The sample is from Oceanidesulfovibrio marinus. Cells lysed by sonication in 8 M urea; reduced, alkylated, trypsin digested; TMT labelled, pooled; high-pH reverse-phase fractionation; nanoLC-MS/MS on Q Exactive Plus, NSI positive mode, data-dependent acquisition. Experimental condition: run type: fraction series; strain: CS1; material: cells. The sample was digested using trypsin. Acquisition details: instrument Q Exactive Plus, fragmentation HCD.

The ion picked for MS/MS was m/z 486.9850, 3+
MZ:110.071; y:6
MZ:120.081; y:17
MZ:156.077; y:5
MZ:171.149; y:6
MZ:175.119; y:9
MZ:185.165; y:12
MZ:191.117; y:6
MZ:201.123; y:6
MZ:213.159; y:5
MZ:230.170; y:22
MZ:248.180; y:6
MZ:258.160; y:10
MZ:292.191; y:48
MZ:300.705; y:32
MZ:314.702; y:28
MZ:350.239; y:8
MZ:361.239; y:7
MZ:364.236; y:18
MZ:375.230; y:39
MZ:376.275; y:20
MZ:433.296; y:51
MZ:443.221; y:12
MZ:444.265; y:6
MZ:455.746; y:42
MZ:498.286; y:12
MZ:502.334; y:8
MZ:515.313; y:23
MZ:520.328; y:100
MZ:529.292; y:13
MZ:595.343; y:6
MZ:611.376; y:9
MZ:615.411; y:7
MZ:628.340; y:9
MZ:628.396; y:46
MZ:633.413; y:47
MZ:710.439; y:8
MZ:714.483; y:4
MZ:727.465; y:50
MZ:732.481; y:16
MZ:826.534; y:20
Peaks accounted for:
520.328  y3
433.296  y2
727.465  b4
633.413  y4
628.396  b3
314.702  b3++
515.313  b2
230.170  intact tag
826.534  b5
376.275  y1
364.236  b4++
732.481  y5
185.165  internal-IV-CO
498.286  b2-NH3
258.160  b2++
611.376  b3-NH3
710.439  b4-NH3
201.123  internal-LS
213.159  internal-IV
Candidate sequences:
- (+229.16)-REIVVLSGK(+229.16) (99%)
Modifications: a TMT 6/10/11-plex tag on the N-terminus and a TMT 6/10/11-plex tag on K9 | Molecular formula: C60[13C]8H121N15[15N]2O17 | Theoretical neutral mass: 1457.9335 Da | Precursor error: -0.3 ppm | Bonds covered: 7 of 8 | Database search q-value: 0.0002 | Organism: Oceanidesulfovibrio marinus | Observed mass: 1457.933 Da | Order taken from the database: R1-E2